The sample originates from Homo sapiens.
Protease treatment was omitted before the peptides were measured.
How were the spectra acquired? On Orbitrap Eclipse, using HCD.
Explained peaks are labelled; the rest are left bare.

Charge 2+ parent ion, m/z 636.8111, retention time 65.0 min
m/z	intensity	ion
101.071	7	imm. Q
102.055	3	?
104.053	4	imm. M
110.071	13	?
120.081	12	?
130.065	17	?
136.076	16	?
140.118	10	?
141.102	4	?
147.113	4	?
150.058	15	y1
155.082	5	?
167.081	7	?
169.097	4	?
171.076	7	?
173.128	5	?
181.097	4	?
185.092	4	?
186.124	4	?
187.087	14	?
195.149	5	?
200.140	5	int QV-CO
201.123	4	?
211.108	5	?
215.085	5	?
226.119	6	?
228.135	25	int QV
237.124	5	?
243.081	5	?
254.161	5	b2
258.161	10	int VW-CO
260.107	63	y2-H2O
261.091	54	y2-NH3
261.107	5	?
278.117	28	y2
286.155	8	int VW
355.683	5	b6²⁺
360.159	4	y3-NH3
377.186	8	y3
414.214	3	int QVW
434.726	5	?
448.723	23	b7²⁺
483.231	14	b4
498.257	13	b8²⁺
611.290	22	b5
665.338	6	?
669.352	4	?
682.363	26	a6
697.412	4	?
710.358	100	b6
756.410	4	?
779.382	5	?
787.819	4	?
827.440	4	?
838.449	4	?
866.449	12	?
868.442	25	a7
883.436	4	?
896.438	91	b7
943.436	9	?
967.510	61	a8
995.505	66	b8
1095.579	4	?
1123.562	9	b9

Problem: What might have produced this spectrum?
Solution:
#1 RPNDQVWVQM (99%)